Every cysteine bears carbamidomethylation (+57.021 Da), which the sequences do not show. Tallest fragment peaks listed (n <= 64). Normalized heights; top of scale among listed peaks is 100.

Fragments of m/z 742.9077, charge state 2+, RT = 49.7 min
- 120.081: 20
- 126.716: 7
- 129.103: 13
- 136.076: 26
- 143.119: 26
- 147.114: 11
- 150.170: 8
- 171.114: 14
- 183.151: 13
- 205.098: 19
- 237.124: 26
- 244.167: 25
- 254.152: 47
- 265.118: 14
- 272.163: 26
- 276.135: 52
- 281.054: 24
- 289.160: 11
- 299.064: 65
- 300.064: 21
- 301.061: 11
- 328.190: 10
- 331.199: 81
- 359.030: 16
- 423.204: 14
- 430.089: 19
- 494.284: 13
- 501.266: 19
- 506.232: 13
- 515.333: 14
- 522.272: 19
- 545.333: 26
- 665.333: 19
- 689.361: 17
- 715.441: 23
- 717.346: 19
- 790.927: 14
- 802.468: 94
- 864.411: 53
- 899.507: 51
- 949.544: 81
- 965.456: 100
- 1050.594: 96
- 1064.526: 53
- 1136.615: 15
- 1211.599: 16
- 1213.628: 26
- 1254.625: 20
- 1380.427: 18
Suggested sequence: GLTYTFSGLTLSPK (confident)
Molecular formula: C69H109N15O21
Calculated monoisotopic mass: 1483.7922 Da
Mass error: +5.8 ppm
Backbone bonds with an ion: 10 of 13
Protein: DNA oxidative demethylase ALKBH2 (ALKBH2, Q6NS38)
Protein positions: 119-132
Protein's organism: Homo sapiens
Observed mass: 1483.801 Da
Order not fixed by the main ion series: G1-L2, G8-L9, T10-L11
Ion assignments: 120.081 (F immonium) | 129.103 (y1-H2O) | 136.076 (Y immonium) | 143.119 (a2) | 147.114 (y1) | 171.114 (b2) | 237.124 (internal TY-CO) | 244.167 (y2) | 254.152 (b3-H2O) | 265.118 (internal TY) | 272.163 (b3) | 331.199 (y3) | 545.333 (y5) | 665.333 (b6-H2O) | 715.441 (y7) | 802.468 (y8) | 949.544 (y9) | 1050.594 (y10) | 1136.615 (b11-H2O)

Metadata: The sample derives from Homo sapiens. Fragmentation was done with HCD.